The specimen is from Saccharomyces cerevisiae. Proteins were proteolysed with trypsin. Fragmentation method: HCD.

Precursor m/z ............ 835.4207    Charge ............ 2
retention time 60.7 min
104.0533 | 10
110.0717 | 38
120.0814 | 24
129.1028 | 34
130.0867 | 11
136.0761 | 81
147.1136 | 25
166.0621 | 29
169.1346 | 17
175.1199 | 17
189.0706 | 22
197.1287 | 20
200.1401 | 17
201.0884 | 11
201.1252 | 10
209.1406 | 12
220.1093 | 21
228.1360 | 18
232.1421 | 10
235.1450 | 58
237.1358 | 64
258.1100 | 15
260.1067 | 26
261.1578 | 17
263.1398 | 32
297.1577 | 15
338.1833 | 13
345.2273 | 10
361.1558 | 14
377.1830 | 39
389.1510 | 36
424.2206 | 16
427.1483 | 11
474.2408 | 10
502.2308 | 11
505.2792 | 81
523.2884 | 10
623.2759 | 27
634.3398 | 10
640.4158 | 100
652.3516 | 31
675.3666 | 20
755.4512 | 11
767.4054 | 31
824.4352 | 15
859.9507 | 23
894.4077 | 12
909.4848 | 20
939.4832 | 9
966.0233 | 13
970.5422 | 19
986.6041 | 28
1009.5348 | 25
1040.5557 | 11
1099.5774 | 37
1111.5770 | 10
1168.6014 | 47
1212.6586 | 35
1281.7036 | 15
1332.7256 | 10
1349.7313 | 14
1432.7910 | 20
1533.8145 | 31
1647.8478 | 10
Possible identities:
1. MGAEIGATTSVFPFNK | almost certain
Theoretical neutral mass: 1668.8181 Da
Precursor mass error: +5.2 ppm
Intensity explained: 30%
Cleavages seen: 11 of 15
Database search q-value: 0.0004
Neutral mass: 1668.827 Da
Peak annotations:
y4: 505.28
y11: 1168.60
b4: 389.15
y1-H2O: 129.10
y5: 652.35
b3: 260.11
y1: 147.11
F immonium: 120.08
b2: 189.07
y2: 261.16
y12: 1281.70
int. GAE: 258.11
a4: 361.16
b5: 502.23
y9: 1040.56
y1-NH3: 130.09
M immonium: 104.05
a5: 474.24
y10: 1111.58
y8: 939.48